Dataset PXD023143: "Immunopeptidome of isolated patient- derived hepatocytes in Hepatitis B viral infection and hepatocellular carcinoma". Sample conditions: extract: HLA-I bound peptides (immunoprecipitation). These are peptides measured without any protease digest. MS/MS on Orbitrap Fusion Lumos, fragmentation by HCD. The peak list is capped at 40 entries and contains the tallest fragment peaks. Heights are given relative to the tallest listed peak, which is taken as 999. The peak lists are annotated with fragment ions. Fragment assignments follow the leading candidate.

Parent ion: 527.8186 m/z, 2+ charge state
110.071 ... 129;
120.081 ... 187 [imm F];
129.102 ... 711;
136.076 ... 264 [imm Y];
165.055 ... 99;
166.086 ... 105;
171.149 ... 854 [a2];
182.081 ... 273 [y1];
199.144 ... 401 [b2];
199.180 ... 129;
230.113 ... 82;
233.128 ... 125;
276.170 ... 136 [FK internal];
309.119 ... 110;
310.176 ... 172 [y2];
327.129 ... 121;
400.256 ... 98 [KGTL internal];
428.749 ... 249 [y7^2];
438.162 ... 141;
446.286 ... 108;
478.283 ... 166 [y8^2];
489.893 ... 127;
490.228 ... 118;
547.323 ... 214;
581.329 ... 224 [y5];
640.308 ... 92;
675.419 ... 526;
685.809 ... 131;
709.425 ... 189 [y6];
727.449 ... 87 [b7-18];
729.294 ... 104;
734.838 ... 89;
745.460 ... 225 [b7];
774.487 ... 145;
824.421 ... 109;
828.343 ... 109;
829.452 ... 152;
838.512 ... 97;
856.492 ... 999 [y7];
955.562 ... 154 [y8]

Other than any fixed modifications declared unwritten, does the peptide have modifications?
Negative.

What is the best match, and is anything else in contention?
VVFKGTLKY, probability 0.99